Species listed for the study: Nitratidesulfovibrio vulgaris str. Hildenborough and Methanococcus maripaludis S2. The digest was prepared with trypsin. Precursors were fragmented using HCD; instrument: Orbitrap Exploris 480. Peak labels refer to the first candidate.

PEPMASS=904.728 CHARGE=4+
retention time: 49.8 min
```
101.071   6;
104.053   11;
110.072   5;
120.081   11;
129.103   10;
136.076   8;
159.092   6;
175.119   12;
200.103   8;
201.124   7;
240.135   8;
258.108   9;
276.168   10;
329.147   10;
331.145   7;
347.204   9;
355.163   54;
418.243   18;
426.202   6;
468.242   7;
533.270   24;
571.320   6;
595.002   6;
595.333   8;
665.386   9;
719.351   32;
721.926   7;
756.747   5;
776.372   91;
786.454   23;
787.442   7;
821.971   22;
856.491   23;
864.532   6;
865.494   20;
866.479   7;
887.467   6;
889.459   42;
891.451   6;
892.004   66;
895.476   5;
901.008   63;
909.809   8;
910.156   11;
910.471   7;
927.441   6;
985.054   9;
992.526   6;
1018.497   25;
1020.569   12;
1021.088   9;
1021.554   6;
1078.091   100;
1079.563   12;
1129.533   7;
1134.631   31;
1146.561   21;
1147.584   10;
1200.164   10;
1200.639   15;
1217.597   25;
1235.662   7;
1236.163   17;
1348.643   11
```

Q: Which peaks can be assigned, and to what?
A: y1 +R (175.12); y2 +T (276.17); y3 +A (347.20); y4 +A (418.24); y5 +D (533.27); y6 +W (719.35); y7 +G (776.37); y8 +L (889.46); y9 +E (1018.50); y10 +Q (1146.56); y11 +A (1217.60); y12 +M (1348.64); b8 (864.53); b12 2+ (665.39); b13 2+ +L (721.93); b14 2+ +E (786.45); b15 2+ +A (821.97); b16 2+ +S (865.49); b17 2+ +A (901.01); b19 2+ +PA (985.05); b20 2+ +A (1020.57); b21 2+ +D (1078.09); b22 2+ +I (1134.63); b22 3+ (756.75); b23 2+ +M (1200.16); b24 2+ +A (1235.66); b26 3+ +QE (909.81); y10-NH3 (1129.53); b16-H2O 2+ (856.49); b17-H2O 2+ (892.00); internal-AQ (200.10); internal-APA (240.14); internal-QE (258.11); internal-AQE (329.15); internal-MAQ (331.15); internal-PAAD (355.16); immonium Q (101.07); immonium M (104.05); immonium H (110.07); immonium W (159.09); b24 2+ isotope (1236.16)

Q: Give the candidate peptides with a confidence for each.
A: RLPLGLVDVQHTLEASAPAADIMAQELGWDAATR
Match confidence: 0.99

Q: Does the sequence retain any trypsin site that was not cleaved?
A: After R1; 1 in total.

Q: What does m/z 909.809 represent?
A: m/z 909.809: b26 3+, the first 26 residues (RLPLGLVDVQHTLEASAPAADIMAQE), charge 3+.

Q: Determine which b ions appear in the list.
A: b8, b12, b13, b14, b15, b16, b17, b19, b20, b21, b22, b23, b24 and b26.

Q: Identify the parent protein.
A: Glycerol-3-phosphate dehydrogenase (DVU_3132, Q726H6, Nitratidesulfovibrio vulgaris), residues 490 to 523.